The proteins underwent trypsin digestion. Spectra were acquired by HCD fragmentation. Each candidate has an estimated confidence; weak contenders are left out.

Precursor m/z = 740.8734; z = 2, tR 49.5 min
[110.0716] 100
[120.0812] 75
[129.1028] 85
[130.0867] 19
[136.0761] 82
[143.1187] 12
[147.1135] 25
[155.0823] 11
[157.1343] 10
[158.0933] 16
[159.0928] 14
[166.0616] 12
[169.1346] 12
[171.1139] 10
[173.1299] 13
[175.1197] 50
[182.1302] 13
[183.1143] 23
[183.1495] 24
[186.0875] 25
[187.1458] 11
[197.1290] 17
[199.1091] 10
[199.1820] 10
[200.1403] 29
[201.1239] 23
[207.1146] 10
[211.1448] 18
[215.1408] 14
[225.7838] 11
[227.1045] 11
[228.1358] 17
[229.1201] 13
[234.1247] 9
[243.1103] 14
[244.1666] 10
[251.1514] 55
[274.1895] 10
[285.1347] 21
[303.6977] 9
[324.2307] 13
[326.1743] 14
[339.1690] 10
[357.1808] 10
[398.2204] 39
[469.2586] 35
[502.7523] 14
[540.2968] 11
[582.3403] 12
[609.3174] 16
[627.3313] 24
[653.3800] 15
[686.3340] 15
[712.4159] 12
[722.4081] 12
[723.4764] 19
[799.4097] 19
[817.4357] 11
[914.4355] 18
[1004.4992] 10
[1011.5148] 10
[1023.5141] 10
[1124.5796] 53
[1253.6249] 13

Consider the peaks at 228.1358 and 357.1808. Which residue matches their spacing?
That is a gap of 129.0450, so it matches glutamate (E) (residue mass 129.0426).

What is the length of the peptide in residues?
Residue count: 12.

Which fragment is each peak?
mz,ion
175.1197,y_1 +R
686.3340,y_5
799.4097,y_6 +I
914.4355,y_7 +D
1124.5796,y_9 +PL
1253.6249,y_10 +E
228.1358,b_2 +QV
357.1808,b_3 +E
158.0933,y_1-NH3
339.1690,b_3-H2O
200.1403,a_2
326.1743,int. VEP
136.0761,imm. Y

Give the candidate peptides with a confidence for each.
QVEPLDIANYYR
Reliability: 0.99

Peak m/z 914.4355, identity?
At m/z 914.4355 the ion is y_7, which denotes the last 7 residues (DIANYYR), charge 1+.

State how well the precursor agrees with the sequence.
The calculated m/z is 740.8752, so the error is -2.4 ppm.

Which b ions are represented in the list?
b2 and b3.

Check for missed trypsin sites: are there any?
The peptide contains none.